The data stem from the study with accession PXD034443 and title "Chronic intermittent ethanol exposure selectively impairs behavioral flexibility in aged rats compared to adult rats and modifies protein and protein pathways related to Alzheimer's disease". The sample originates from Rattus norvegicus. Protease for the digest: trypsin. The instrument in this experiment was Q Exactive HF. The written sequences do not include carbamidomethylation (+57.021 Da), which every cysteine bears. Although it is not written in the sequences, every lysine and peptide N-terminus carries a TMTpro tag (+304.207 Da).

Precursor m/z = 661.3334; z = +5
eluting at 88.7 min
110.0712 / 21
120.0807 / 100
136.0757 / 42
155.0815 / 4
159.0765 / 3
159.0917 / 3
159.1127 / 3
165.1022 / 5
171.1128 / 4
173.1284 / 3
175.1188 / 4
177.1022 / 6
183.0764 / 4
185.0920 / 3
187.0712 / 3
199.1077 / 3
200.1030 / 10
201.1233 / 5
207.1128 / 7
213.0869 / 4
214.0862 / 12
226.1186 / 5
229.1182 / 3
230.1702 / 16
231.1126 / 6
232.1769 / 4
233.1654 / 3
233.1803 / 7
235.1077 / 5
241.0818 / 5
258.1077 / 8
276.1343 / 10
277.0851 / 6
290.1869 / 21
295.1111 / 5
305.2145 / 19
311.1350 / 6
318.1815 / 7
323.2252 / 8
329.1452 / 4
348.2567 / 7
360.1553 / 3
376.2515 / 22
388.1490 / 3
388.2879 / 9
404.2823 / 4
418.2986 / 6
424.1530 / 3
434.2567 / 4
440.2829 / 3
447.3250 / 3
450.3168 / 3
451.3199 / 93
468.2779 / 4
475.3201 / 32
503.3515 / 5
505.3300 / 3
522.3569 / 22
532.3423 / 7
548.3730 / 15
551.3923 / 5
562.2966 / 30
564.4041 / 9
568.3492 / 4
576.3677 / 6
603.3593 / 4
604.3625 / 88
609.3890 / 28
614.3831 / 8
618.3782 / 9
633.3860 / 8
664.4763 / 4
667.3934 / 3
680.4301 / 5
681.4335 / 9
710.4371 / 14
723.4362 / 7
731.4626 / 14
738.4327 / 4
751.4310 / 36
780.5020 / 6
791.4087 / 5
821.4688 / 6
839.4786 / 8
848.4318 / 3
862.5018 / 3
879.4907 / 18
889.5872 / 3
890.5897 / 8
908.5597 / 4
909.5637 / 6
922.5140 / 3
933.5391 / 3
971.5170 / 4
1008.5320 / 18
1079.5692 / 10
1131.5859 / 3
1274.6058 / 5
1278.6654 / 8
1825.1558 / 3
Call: AVEFQEAQAYADDNSLLFM(ox)ETSAK
Estimated confidence: 0.99
Competing matches: -
Modified residues: oxidation on M19
Elemental formula: C133[13C]14H226N30[15N]4O49S
Monoisotopic mass: 3301.6310 Da
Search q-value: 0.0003
Neutral mass: 3301.631 Da
Order not shown by the fragments: Q8-A9, Y10-M19
Annotation: {"y1": 451.3199, "y2": 522.3569, "y3": 609.3890, "y4": 710.4371, "y5": 839.4786, "b1": 376.2515, "b2": 475.3201, "b3": 604.3625, "b4": 751.4310, "b5": 879.4907, "b6": 1008.5320, "b7": 1079.5692, "b9": 1278.6654, "y2-NH3": 505.3300, "y5-H2O": 821.4688, "y6-CH4SO": 922.5140, "a1": 348.2567, "a2": 447.3250, "a3": 576.3677, "a4": 723.4362, "int(SA)": 159.0765, "int(SL-CO)": 173.1284, "int(AD)": 187.0712, "int(AQ)": 200.1030, "int(SL)": 201.1233, "int(AY-CO)": 207.1128, "int(VE)": 229.1182, "int(AY)": 235.1077, "int(QE)": 258.1077, "int(FQ)": 276.1343, "int(M(ox)E)": 277.0851, "int(FM(ox))": 295.1111, "int(QEA-H2O)": 311.1350, "int(QEA)": 329.1452, "int(FM(ox)E)": 424.1530, "F immonium": 120.0807, "Y immonium": 136.0757, "whole tag": 305.2145}